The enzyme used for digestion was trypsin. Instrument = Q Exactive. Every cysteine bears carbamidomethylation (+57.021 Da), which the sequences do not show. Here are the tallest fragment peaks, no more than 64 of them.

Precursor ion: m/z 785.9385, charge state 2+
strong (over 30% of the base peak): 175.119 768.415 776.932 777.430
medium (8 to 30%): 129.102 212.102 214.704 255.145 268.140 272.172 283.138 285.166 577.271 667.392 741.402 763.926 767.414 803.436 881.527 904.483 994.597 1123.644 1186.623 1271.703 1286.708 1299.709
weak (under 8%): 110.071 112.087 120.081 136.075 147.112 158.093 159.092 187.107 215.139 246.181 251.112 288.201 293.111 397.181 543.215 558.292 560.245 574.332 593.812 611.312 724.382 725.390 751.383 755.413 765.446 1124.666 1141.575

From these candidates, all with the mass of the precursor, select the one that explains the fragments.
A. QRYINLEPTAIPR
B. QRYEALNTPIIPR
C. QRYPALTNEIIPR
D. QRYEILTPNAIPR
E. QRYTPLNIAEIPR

D (QRYEILTPNAIPR).

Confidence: secure, 99%
Fragment ions: {"p-NH3^2": 777.430, "p-H2O^2": 776.932, "y1": 175.119, "y2-NH3": 255.145, "y11": 1286.708, "b2-NH3": 268.140, "y8": 881.527, "y2": 272.172, "y9": 994.597, "y6": 667.392, "b10": 1186.623, "b11": 1299.709, "a11": 1271.703, "b2": 285.166, "y10": 1123.644, "b7": 904.483, "b4": 577.271, "internal PNA": 283.138, "b6": 803.436, "internal PN": 212.102, "Y immonium": 136.075, "b4-NH3": 560.245, "y1-NH3": 158.093, "b10^2": 593.812, "R-NH3 immonium": 112.087, "b9^2": 558.292, "internal LT": 215.139, "internal YE": 293.111}